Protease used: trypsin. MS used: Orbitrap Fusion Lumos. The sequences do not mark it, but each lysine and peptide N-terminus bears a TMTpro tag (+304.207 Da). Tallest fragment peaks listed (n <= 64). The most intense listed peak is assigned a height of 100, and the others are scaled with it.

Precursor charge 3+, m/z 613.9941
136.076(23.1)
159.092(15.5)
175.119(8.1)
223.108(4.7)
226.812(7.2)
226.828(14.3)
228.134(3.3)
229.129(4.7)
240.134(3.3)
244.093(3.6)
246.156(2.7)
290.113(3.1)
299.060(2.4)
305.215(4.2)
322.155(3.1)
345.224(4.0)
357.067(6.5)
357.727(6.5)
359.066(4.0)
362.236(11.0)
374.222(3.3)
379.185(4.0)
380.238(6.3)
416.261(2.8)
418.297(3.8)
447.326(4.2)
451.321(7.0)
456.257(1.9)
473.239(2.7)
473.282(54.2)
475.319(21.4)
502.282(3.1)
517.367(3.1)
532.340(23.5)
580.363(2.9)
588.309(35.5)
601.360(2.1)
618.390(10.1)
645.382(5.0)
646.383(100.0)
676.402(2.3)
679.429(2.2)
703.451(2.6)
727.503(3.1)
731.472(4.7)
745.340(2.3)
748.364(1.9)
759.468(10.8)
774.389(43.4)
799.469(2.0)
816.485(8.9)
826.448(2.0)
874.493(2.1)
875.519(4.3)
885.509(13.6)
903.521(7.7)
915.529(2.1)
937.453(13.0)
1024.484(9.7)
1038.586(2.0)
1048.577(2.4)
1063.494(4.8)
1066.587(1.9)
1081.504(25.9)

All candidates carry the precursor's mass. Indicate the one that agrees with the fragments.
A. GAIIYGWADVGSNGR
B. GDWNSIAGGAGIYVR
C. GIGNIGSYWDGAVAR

GIGNIGSYWDGAVAR, option C.

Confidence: 0.99
Fragment assignments:
136.076 → immonium Y
159.092 → immonium W
175.119 → y1
228.134 → int(NI)
229.129 → y2-NH3
244.093 → int(DGA)
246.156 → y2
305.215 → cleaved tag
345.224 → y3
362.236 → b1
379.185 → y7-NH3²⁺
416.261 → y4
447.326 → a2
456.257 → y5-NH3
473.282 → y5
475.319 → b2
532.340 → b3
588.309 → y6
618.390 → a4
646.383 → b4
731.472 → a5
759.468 → b5
774.389 → y7
799.469 → b6-NH3
816.485 → b6
885.509 → b7-H2O
903.521 → b7
937.453 → y8
1024.484 → y9
1038.586 → a8
1048.577 → b8-H2O
1063.494 → y10-H2O
1066.587 → b8
1081.504 → y10